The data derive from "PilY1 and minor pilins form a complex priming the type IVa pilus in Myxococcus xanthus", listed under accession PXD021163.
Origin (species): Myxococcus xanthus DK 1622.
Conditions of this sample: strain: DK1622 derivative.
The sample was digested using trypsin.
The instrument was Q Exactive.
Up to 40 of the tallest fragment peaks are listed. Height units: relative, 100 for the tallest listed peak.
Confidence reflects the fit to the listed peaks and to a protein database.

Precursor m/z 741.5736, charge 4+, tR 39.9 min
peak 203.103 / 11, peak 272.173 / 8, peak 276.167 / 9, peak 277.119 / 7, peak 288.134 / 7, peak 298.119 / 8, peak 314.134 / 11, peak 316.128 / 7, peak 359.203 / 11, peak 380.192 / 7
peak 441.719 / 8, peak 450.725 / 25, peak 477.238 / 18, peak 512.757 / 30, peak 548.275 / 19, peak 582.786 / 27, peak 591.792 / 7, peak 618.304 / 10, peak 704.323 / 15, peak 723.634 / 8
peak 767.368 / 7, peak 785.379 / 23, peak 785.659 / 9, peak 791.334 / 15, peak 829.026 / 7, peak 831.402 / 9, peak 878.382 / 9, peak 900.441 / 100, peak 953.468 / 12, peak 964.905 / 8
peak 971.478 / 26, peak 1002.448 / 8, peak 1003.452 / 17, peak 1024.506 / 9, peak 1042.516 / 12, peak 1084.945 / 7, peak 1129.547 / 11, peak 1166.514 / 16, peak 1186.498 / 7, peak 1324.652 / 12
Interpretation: TTEFLWQEGHTC[Carbamidomethyl]HETEEDAEKETR
Confidence: 0.60
Other contenders: other, probability 0.40
Observed mass: 2962.265 Da
Fragment matches:
203.103: b2
276.167: y2
314.134: b3-H2O
791.334: y19+++
829.026: y20+++
964.905: y16++
1084.945: y18-NH3++
1186.498: y19++